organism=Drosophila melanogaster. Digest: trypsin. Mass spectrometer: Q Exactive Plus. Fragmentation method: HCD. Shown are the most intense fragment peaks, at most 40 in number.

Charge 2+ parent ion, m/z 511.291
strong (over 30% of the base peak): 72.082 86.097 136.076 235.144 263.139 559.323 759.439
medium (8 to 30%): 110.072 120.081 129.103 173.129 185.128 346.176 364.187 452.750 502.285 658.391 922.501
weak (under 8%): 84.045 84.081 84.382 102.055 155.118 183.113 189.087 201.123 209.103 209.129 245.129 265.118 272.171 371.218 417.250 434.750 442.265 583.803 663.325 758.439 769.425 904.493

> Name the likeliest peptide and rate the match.
VYTVGAVFR[+10.0083]
Confidence: confident

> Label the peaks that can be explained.
185.128 y1 | 559.323 y5 | 658.391 y6 | 759.439 y7 | 922.501 y8 | 263.139 b2 | 364.187 b3 | 371.218 y7-H2O++ | 904.493 y8-H2O | 452.750 y8-H2O++ | 245.129 b2-H2O | 346.176 b3-H2O | 235.144 a2 | 502.285 p-H2O++ | 173.129 internal TV-CO | 183.113 internal TV-H2O | 201.123 internal TV | 265.118 internal YT | 72.082 immonium V | 120.081 immonium F | 136.076 immonium Y

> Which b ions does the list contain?
b2 and b3.

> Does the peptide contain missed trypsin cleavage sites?
Count: 0.

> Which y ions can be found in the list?
y1, y5, y6, y7 and y8.